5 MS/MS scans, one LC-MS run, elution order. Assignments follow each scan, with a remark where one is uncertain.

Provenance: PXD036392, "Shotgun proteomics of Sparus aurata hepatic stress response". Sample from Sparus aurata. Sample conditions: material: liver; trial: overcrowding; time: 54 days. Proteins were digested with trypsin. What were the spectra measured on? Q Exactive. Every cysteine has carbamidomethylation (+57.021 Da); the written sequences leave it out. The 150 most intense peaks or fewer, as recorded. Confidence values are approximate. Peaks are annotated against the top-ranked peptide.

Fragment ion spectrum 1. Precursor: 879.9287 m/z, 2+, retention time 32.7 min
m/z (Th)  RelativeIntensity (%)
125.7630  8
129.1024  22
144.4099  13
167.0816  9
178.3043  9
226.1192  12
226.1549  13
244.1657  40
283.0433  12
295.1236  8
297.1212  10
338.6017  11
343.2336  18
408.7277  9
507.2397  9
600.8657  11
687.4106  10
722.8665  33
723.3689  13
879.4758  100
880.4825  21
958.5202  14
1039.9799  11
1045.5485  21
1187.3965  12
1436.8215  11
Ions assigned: {"244.17": "y2 +PK", "343.23": "y3 +V", "958.52": "y10", "1045.55": "y11 +S", "722.87": "y15++", "129.10": "y1-H2O", "226.15": "y2-H2O", "297.12": "b3-H2O", "226.12": "int QP", "723.37": "y15++ M+1"}
ID: EGQPSSQSGASAETVVPK
Confidence: 90%
Chemical formula: C72H119N21O30

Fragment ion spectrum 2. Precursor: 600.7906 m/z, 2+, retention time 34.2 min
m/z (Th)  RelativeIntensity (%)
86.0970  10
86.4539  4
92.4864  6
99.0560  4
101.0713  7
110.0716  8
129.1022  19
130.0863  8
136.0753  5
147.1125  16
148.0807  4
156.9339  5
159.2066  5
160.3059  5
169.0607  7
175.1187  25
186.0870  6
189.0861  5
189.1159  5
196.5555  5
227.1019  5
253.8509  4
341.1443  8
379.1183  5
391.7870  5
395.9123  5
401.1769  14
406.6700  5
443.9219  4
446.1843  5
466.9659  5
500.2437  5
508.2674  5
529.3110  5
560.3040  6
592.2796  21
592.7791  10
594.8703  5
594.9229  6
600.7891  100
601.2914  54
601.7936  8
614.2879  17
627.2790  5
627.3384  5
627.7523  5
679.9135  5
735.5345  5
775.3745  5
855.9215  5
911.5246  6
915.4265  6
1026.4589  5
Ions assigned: {"175.12": "y1 +R", "915.43": "y7", "401.18": "b3 +RED", "500.24": "b4 +V", "614.29": "b5 +N", "1026.46": "b8 +PWE", "592.28": "parent-NH3++", "600.79": "parent++", "592.78": "parent-NH3++ M+1", "601.29": "parent++ M+1", "601.79": "parent++ M+2"}
ID: REDVNPWER
Confidence: 95%
Chemical formula: C51H77N17O17

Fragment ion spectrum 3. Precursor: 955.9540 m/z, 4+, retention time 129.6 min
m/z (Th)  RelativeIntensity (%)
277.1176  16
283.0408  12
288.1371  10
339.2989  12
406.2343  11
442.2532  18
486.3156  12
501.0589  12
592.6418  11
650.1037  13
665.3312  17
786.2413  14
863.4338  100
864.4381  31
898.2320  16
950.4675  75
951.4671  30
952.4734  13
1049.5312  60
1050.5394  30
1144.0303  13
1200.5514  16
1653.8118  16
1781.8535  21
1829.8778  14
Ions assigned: {"665.33": "y5", "863.43": "y7 +PT", "950.47": "y8 +S", "1049.53": "y9 +V", "1781.85": "b16", "277.12": "int FE", "864.44": "y7 M+1", "951.47": "y8 M+1", "952.47": "y8 M+2", "1050.54": "y9 M+1"}
ID: DSISVFPHISHTVTMEPDSMGQFEVVSPTVNNYR
Confidence: 60%

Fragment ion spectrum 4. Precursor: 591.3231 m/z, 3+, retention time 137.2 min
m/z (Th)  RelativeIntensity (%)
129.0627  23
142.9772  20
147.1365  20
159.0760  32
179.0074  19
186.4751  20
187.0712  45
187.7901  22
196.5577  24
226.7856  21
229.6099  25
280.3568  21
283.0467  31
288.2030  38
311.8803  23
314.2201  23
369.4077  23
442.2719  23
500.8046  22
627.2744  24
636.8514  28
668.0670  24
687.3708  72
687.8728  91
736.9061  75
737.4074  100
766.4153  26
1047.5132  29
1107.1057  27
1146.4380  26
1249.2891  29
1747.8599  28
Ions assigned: {"288.20": "y2 +LR", "636.85": "y10++", "687.37": "y11++ +T", "736.91": "y12++ +V", "187.07": "b2 +DA", "159.08": "a2", "687.87": "y11++ M+1", "737.41": "y12++ M+1"}
ID: DALVTSIQEELRELR
Confidence: 90%
Chemical formula: C75H130N22O27

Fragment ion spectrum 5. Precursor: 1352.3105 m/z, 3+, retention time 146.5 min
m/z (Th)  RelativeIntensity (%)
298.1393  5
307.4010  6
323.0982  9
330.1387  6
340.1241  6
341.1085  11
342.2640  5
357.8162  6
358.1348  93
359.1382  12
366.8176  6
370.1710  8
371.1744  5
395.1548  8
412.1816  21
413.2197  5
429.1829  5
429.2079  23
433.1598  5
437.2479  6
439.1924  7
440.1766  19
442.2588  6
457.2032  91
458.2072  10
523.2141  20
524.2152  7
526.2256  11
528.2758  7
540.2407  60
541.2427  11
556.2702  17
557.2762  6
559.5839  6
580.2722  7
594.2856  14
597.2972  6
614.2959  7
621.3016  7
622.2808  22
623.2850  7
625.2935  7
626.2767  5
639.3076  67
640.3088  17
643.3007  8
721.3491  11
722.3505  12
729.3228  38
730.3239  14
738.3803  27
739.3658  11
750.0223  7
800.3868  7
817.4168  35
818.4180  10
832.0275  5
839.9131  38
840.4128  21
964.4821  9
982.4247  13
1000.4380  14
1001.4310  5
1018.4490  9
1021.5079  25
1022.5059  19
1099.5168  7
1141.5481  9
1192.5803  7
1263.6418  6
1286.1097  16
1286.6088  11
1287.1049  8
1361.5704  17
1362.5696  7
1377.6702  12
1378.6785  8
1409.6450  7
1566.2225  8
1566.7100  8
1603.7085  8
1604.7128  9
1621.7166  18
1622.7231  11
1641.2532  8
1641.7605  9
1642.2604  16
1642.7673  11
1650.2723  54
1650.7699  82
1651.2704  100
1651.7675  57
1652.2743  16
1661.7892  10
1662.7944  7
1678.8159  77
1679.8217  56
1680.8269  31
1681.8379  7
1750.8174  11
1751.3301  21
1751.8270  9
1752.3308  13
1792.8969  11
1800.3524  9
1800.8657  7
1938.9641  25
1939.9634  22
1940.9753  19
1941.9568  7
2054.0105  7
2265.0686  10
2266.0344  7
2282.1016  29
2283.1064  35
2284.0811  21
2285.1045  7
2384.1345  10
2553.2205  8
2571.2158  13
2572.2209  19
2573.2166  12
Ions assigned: {"817.42": "y7", "964.48": "y8 +F", "1021.51": "y9 +G", "1263.64": "y11 +LE", "1377.67": "y12 +N", "1678.82": "y15 +PGF", "839.91": "y15++", "1938.96": "y17 +FL", "2054.01": "y18 +D", "2282.10": "y20 +PM", "1141.55": "y20++", "2571.22": "y23 +STT", "1286.11": "y23++", "1566.22": "y29++", "1650.27": "y31++ +PA", "358.13": "b3 +DNQ", "457.20": "b4 +V", "556.27": "b5 +V", "643.30": "b6 +S", "800.39": "y7-NH3", "1661.79": "y15-NH3", "2265.07": "y20-NH3", "2553.22": "y23-H2O", "1641.25": "y31-H2O++", "340.12": "b3-H2O", "341.11": "b3-NH3", "439.19": "b4-H2O", "440.18": "b4-NH3", "625.29": "b6-H2O", "626.28": "b6-NH3", "738.38": "b7-H2O", "739.37": "b7-NH3", "330.14": "a3", "429.21": "a4", "528.28": "a5", "370.17": "int PAGGS", "359.14": "b3 M+1", "458.21": "b4 M+1", "557.28": "b5 M+1", "818.42": "y7 M+1", "840.41": "y15++ M+1", "1022.51": "y9 M+1", "1286.61": "y23++ M+1", "1287.10": "y23++ M+2", "1378.68": "y12 M+1", "1641.76": "y31-H2O++ M+1", "1642.26": "y31-H2O++ M+2", "1642.77": "y31-H2O++ M+3", "1650.77": "y31++ M+1", "1651.27": "y31++ M+2", "1651.77": "y31++ M+3", "1662.79": "y15-NH3 M+1", "1679.82": "y15 M+1", "1680.83": "y15 M+2", "1681.84": "y15 M+3", "1939.96": "y17 M+1", "1940.98": "y17 M+2", "2283.11": "y20 M+1", "2572.22": "y23 M+1", "2573.22": "y23 M+2"}
ID: DNQVVSIPAGGSLMDSTTPMDFLPGFNLEGFPNRDSTK
Confidence: 90%
Chemical formula: C176H272N46O60S2